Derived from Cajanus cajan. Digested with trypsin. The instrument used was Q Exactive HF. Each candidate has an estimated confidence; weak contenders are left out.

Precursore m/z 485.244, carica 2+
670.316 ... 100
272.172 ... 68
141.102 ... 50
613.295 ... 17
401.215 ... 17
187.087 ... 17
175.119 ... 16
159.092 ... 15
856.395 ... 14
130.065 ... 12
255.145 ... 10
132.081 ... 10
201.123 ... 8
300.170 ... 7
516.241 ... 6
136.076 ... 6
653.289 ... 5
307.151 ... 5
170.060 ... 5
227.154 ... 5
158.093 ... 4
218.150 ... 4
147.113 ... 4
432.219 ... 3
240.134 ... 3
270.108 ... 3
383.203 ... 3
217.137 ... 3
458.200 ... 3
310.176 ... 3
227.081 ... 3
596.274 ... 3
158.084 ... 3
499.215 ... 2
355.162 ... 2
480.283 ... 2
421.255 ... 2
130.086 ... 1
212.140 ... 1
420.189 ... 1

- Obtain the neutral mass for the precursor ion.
  The calculation (m/z − 1.00728) × 2 returns 968.473 Da.

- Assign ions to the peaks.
  y1 (175.119), y2 (272.172), y3 (401.215), y4 (516.241), y5 (613.295), y5++ (307.151), y6 (670.316), y7 (856.395), b2 (300.170), y1-NH3 (158.093), y2-NH3 (255.145), y3-H2O (383.203), y4-NH3 (499.215), y6-NH3 (653.289), y7-NH3++ (420.189), internal-GPD (270.108), imm W (159.092)

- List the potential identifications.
  LWGPDEPR
Probability: 0.99
Could also be: none in contention

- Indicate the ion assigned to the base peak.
  The identity of the m/z 670.316 peak is y6: the last 6 residues (GPDEPR), charge 1+.

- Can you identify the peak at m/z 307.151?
  m/z 307.151 is assigned as y5++, that is, the last 5 residues (PDEPR), charge 2+.

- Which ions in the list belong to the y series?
  y1, y2, y3, y4, y5, y6 and y7.